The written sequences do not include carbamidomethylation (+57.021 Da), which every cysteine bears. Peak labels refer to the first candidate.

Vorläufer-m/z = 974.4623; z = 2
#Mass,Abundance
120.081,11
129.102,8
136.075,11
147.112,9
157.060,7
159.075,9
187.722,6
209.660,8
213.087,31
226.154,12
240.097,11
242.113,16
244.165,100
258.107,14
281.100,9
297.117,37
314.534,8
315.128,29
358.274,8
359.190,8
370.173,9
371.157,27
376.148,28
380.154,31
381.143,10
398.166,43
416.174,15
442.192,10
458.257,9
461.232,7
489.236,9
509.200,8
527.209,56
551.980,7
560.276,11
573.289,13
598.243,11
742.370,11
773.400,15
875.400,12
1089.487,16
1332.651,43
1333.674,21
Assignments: 129.10 = y1-H2O | 136.08 = imm Y | 147.11 = y1 | 157.06 = b1 | 159.08 = internal TG | 213.09 = internal PD | 226.15 = y2-H2O | 240.10 = b2-H2O | 244.17 = y2 | 258.11 = b2 | 297.12 = b3-H2O | 315.13 = b3 | 359.19 = y3 | 376.15 = internal PDY | 398.17 = b4-H2O | 416.17 = b4 | 458.26 = y4 | 527.21 = b5-H2O | 573.29 = y5 | 598.24 = b6-H2O | 773.40 = y7 | 1332.65 = y12
Shortlist:
1. (ac)-NTGTEAPDYLATVDVDPK - 0.99
Modified residues: acetylation on the N-terminus
Elemental formula: C84H130N20O33
Error: -0.4 ppm
Intensity explained: 67%
Precursor neutral mass: 1946.910 Da

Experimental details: This sample is of Homo sapiens origin. Recorded for this sample: run type: fraction series; material: post-mortem brain tissue; clinical group: dementia; fraction: ERLIC fraction 20. Peptides were produced with trypsin as the protease. Frag. method: HCD.